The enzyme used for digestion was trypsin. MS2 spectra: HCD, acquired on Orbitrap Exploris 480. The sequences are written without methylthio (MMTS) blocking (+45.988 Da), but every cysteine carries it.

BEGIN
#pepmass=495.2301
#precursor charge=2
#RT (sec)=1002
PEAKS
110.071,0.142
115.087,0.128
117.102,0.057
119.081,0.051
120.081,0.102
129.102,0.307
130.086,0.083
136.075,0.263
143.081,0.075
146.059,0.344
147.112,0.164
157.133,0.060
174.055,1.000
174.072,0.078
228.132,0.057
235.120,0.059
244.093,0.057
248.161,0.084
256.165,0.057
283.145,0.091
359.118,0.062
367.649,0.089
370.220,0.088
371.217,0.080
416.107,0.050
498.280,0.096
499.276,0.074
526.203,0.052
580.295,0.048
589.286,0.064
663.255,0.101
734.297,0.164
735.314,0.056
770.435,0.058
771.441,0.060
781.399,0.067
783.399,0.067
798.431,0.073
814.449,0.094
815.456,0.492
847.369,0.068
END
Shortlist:
1. AAIAHCETK - 0.99
Modified residues: only the fixed ones
Monoisotopic mass: 988.4470 Da
Mass error: -1.4 ppm
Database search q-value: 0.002
Marked peaks: 147.112 -> y1 +K, 248.161 -> y2 +T, 526.203 -> y4 +CE, 663.255 -> y5 +H, 734.297 -> y6 +A, 367.649 -> y6++, 847.369 -> y7 +I, 143.081 -> b2 +AA, 256.165 -> b3 +I, 129.102 -> y1-H2O, 130.086 -> y1-NH3, 115.087 -> a2, 416.107 -> int. HCE, 110.071 -> imm H